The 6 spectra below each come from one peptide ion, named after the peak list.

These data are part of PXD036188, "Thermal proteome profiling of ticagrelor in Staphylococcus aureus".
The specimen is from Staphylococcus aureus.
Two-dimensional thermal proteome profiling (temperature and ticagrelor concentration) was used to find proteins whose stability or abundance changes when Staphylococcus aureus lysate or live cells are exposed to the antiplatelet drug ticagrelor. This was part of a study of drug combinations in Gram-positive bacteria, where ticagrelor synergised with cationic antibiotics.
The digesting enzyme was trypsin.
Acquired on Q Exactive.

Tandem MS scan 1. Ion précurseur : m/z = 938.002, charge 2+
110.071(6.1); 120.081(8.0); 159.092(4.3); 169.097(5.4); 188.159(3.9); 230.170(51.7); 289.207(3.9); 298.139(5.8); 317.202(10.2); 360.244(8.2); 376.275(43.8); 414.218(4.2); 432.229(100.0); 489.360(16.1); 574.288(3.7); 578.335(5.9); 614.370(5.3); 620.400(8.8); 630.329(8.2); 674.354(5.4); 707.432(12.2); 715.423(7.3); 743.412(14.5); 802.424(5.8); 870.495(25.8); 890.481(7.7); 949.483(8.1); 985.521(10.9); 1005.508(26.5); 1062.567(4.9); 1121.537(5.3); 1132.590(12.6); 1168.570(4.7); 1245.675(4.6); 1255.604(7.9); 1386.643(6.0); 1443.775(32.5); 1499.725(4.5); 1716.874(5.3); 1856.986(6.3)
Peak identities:
imm F	120.081
tag ion	230.170
a1+	289.207
b1+	317.202
y1+	376.275
b2-H2O+	414.218
b2+	432.229
y2+	489.360
int PTLFD	574.288
y3+	620.400
b4+	630.329
y4+	707.432
a5+	715.423
b5+	743.412
y5+	870.495
b6+	890.481
y6+	985.521
b7+	1005.508
y7+	1132.590
b8+	1168.570
y8+	1245.675
b9+	1255.604
b10+	1386.643
y10+	1443.775
b11+	1499.725
Proposed peptides:
* (tmt)-SDPTLFDYSMIK(tmt) - firm
Modifications: a TMT 6/10/11-plex tag on the N-terminus and a TMT 6/10/11-plex tag on K12
Explained intensity: 84%
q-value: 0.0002

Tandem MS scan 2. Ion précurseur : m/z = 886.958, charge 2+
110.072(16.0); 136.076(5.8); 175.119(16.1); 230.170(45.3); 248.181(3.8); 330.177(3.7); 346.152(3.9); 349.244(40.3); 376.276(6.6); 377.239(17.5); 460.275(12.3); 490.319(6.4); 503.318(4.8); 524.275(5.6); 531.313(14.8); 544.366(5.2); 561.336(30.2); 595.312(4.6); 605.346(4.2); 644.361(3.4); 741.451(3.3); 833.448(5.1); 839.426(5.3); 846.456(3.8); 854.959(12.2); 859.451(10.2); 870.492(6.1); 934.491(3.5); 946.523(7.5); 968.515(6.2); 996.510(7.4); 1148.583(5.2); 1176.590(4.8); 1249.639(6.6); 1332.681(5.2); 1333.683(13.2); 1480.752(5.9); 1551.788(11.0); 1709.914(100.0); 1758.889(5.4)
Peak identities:
imm Y	136.076
y1+	175.119
tag ion	230.170
y3-NH3+	330.177
a1+	349.244
b1+	377.239
b2-CH4SO+	460.275
b2+	524.275
b3-CH4SO+	531.313
y5+	561.336
b3+	595.312
b5-CH4SO+	741.451
y7+	839.426
parent-CH4SO++	854.959
b6-CH4SO+	870.492
b6+	934.491
b8-CH4SO+	1148.583
y11+	1249.639
y12-CH4SO+	1332.681
Proposed peptides:
* (tmt)-FM(ox)APLEYDTITAR - firm
Modifications: a TMT 6/10/11-plex tag on the N-terminus and oxidation on M2
Explained intensity: 51%
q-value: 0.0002

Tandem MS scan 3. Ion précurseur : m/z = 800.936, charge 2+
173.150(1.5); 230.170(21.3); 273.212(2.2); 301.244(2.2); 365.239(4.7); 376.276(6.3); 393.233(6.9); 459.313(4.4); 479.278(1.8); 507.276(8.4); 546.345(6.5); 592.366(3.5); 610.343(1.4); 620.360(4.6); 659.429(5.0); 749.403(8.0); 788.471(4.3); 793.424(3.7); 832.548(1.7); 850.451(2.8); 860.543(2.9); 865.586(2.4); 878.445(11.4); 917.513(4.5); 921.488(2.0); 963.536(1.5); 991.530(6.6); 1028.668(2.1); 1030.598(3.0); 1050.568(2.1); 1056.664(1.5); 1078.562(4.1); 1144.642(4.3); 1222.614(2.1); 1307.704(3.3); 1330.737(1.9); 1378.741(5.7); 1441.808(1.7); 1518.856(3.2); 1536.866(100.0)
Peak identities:
tag ion	230.170
a1+	365.239
y1+	376.276
b1+	393.233
y2-CH4SO+	459.313
a2+	479.278
b2+	507.276
y3-CH4SO+	546.345
a3+	592.366
y3+	610.343
b3+	620.360
y4-CH4SO+	659.429
b4+	749.403
y5-CH4SO+	788.471
a5+	850.451
b5+	878.445
y6-CH4SO+	917.513
a6+	963.536
b6+	991.530
y7-CH4SO+	1030.598
a7+	1050.568
b7+	1078.562
y8-CH4SO+	1144.642
Proposed peptides:
* (tmt)-YNLEELSM(ox)K(tmt) - firm
Modifications: a TMT 6/10/11-plex tag on the N-terminus, oxidation on M8 and a TMT 6/10/11-plex tag on K9
Explained intensity: 48%
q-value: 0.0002

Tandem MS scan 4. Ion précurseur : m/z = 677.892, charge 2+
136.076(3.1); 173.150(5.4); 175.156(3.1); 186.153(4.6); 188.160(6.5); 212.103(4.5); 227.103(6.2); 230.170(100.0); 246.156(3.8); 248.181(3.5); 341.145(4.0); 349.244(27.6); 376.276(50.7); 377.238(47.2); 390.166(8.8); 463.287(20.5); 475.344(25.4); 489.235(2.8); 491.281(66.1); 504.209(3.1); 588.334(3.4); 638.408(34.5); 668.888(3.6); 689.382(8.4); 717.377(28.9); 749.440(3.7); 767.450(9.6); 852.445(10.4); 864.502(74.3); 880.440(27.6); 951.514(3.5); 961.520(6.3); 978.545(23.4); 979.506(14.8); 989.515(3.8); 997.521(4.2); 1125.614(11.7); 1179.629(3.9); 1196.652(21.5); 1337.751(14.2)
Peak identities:
imm Y	136.076
int NP	212.103
int PE	227.103
tag ion	230.170
int NPE	341.145
a1+	349.244
y1+	376.276
b1+	377.238
int PEY	390.166
a2+	463.287
y2+	475.344
int PEYV	489.235
b2+	491.281
int NPEY	504.209
b3+	588.334
y3+	638.408
parent-H2O++	668.888
a4+	689.382
b4+	717.377
y4-H2O+	749.440
y4+	767.450
a5+	852.445
y5+	864.502
b5+	880.440
a6+	951.514
y6-NH3+	961.520
y6+	978.545
b6+	979.506
Proposed peptides:
* (tmt)-FNPEYVK(tmt) - firm
Modifications: a TMT 6/10/11-plex tag on the N-terminus and a TMT 6/10/11-plex tag on K7
Explained intensity: 88%
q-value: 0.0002

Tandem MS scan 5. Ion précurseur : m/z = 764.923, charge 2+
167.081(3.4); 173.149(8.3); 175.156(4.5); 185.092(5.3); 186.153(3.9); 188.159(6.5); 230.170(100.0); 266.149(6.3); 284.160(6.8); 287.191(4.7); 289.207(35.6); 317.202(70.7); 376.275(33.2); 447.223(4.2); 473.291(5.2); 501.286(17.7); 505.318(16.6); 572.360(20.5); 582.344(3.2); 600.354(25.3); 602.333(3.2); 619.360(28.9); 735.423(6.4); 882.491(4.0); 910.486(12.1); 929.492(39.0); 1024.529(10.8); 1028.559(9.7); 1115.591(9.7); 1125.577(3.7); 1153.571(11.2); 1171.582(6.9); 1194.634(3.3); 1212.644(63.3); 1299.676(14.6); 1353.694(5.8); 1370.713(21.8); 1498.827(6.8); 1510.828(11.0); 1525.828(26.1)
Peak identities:
int PS-H2O	167.081
int PS	185.092
tag ion	230.170
int PSV-H2O	266.149
int PSV	284.160
a1+	289.207
b1+	317.202
y1+	376.275
int PSVY	447.223
a3+	473.291
b3+	501.286
y2+	505.318
a4+	572.360
b4-H2O+	582.344
b4+	600.354
y3-NH3+	602.333
y3+	619.360
a6+	882.491
b6+	910.486
y5+	929.492
b7+	1024.529
y6+	1028.559
y7+	1115.591
a8+	1125.577
b8+	1153.571
y8-H2O+	1194.634
y8+	1212.644
Proposed peptides:
* (tmt)-SPSVYFNEK(tmt) - firm
Modifications: a TMT 6/10/11-plex tag on the N-terminus and a TMT 6/10/11-plex tag on K9
Explained intensity: 81%
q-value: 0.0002

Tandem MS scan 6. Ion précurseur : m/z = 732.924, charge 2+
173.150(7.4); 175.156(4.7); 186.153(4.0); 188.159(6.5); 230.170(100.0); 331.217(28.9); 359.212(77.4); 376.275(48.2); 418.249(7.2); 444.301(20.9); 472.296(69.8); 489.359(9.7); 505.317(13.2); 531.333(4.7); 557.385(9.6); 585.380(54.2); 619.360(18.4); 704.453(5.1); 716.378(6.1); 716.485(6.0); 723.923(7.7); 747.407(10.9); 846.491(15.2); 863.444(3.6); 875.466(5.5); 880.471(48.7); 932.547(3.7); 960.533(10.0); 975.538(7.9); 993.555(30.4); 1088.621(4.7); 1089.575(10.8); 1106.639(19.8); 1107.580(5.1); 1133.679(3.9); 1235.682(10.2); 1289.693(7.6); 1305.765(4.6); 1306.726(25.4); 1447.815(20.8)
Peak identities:
tag ion	230.170
a1+	331.217
b1+	359.212
y1+	376.275
a2+	444.301
b2+	472.296
y2+	505.317
a3+	557.385
b3+	585.380
y3+	619.360
y4-NH3+	716.378
parent-H2O++	723.923
b5+	846.491
y5-NH3+	863.444
y5+	880.471
b6+	960.533
y6-H2O+	975.538
y6+	993.555
y7-H2O+	1088.621
b7+	1089.575
y7+	1106.639
Proposed peptides:
* (tmt)-EIIFNNEK(tmt) - firm
Modifications: a TMT 6/10/11-plex tag on the N-terminus and a TMT 6/10/11-plex tag on K8
Explained intensity: 80%
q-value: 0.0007